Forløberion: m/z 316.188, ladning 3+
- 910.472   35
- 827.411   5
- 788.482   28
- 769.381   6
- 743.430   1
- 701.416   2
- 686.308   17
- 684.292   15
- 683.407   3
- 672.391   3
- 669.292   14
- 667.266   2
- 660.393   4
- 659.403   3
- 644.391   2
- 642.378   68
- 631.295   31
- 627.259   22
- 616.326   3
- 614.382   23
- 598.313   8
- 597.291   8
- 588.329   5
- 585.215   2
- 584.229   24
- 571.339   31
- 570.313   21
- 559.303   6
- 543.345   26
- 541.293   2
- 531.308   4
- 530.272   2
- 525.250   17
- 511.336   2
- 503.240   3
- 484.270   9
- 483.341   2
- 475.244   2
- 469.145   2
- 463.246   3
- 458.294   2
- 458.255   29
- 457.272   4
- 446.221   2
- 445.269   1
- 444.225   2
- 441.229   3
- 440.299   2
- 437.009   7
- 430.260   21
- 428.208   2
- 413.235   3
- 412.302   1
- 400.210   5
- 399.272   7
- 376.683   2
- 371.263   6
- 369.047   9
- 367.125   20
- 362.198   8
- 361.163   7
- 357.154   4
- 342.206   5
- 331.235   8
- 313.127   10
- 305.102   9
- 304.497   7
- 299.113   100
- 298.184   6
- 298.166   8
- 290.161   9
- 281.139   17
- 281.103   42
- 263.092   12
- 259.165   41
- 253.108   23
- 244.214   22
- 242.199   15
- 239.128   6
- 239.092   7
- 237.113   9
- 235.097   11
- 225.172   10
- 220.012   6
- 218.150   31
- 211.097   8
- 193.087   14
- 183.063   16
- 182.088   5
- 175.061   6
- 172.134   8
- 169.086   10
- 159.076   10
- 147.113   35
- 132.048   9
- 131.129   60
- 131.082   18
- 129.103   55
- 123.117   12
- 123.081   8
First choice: GTMRGIIAK 90%
PTMs: none; Chemical formula: C40H75N13O11S; Theoretical neutral mass: 945.5430 Da; Intensity explained: 16%
Marked peaks: 129.103: y1-H2O, 147.113: y1, 218.150: y2, 788.482: y7, 131.082: a2, 159.076: b2, 598.313: b6-H2O, 331.235: y3, 588.329: a6, 616.326: b6, 503.240: b5, 446.221: b4, 475.244: a5, 428.208: b4-H2O, 445.269: y8^2+

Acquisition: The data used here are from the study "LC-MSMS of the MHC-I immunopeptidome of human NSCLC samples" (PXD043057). Sample organism: Homo sapiens. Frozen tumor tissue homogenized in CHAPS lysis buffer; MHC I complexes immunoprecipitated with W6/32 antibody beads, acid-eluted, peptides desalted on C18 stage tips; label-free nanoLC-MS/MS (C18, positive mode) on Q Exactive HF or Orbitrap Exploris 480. Experimental condition: material: lung tumor tissue; clinical group: non-small cell lung carcinoma; extract: MHC class I immunoprecipitation (W6/32), eluted peptides. The peptides were measured without protease digestion.